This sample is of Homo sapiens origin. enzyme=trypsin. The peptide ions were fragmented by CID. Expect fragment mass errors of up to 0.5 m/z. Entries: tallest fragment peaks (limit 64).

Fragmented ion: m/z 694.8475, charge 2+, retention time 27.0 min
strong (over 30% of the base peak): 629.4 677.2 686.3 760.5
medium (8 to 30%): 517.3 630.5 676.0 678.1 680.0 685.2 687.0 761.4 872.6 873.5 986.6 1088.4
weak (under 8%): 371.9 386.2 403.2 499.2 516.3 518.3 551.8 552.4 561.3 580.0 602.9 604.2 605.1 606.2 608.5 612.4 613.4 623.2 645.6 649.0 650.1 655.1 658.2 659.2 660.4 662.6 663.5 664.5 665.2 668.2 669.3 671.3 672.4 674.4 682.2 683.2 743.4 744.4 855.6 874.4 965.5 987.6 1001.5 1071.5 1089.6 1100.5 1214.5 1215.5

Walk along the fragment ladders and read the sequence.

Precursor m/z = 694.8475, charge = 2+, neutral mass = 1387.680 Da.

Here is the y series, read from the C-terminus and starting from water plus a proton (19.018):
y 403.2: +384.2 = a gap, not read here
y 516.3: +113.1 = L/I
y 629.4: +113.1 = L/I
y 744.4: +115.0 = D
y 872.6: +128.2 = K/Q
y 1001.5: +128.9 = E
y 1088.4: +86.9 = S
Step from the final y ion to the whole peptide (MH+): 300.3 = possibly H + Y, or N + W

In the b series, reading runs from the N-terminus and begins at a proton (1.007):
b 517.3: +516.3 = a gap, not read here
b 760.5: +243.2 = possibly D + K/Q, or E + N, or G + W, or R + S
b 986.6: +226.1 = possibly E + P, or L/I + L/I
b 1100.5: +113.9 = N
b 1214.5: +114.0 = N
MH+ - H2O - last b ion: 156.2 = R

The steps fix (300.3 Da)SE(K/Q)DLLNNR, where a mass stands for residues that they leave open. L stands for leucine or isoleucine, which have the same mass.

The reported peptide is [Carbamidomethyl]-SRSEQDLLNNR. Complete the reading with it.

The gap of 300.3 is [Carbamidomethyl]-SR, calculated 300.155.
The peptide's calculated mass is 1387.680 Da.

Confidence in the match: 0.85
Peak identities: y3 at 403.2, y4 at 516.3, y5 at 629.4, y6 at 744.4, y7 at 872.6, y8 at 1001.5, y9 at 1088.4, b4 at 517.3, b6 at 760.5, b8 at 986.6, b9 at 1100.5, b10 at 1214.5, y3-NH3 at 386.2, y5-NH3 at 612.4, y9-NH3 at 1071.5, b6-NH3 at 743.4, b4 isotope at 518.3, y5 isotope at 630.5, b6 isotope at 761.4, b8 isotope at 987.6, y9 isotope at 1089.6, b10 isotope at 1215.5